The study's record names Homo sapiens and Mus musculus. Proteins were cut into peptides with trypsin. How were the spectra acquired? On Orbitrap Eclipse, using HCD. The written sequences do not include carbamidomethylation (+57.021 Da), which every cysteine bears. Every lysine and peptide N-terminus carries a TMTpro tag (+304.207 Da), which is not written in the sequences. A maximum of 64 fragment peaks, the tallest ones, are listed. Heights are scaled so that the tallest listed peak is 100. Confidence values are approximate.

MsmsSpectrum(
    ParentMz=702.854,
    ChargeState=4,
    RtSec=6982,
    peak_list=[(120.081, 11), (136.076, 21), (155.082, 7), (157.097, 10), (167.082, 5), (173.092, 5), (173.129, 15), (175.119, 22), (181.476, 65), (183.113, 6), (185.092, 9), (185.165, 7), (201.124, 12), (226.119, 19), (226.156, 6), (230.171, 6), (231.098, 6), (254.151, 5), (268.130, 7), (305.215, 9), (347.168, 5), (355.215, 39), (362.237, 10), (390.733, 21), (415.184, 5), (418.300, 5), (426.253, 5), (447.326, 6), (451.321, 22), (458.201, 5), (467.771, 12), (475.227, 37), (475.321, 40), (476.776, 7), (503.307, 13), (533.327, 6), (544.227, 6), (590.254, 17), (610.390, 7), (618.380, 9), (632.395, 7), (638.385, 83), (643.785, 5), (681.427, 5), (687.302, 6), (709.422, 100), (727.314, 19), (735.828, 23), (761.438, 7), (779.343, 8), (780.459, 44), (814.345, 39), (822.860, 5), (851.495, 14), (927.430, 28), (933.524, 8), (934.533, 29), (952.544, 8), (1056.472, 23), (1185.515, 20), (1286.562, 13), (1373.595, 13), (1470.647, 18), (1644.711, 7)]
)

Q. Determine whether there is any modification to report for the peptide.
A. No reportable modification.

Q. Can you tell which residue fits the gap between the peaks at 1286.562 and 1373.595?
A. The spacing of 87.033 matches serine (S), whose residue mass is 87.032.

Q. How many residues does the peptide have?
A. 24 residues long.

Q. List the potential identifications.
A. GLYAAATVISSPSTEELSHDQGDR (confidence 0.99)

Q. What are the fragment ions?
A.
136.08 Imm-Y
155.08 AT-H2O internal
157.10 SP-CO internal
167.08 SP-H2O internal
173.09 AT internal
173.13 TV-CO internal
175.12 y1
183.11 TV-H2O internal
185.09 SP internal
201.12 TV internal
231.10 TE internal
305.22 cleaved tag
347.17 y3
362.24 b1
415.18 PSTE internal
447.33 a2
458.20 y4-NH3
475.23 y4
475.32 b2
544.23 PSTEE internal
590.25 y5
610.39 a3
638.39 b3
643.79 y11++
681.43 a4
687.30 y12++
709.42 b4
727.31 y6
735.83 y13++
779.34 y14++
780.46 b5
814.35 y7
822.86 y15++
851.50 b6
927.43 y8
934.53 b7-H2O
952.54 b7
1056.47 y9
1185.52 y10
1286.56 y11
1373.60 y12
1470.65 y13
1644.71 y15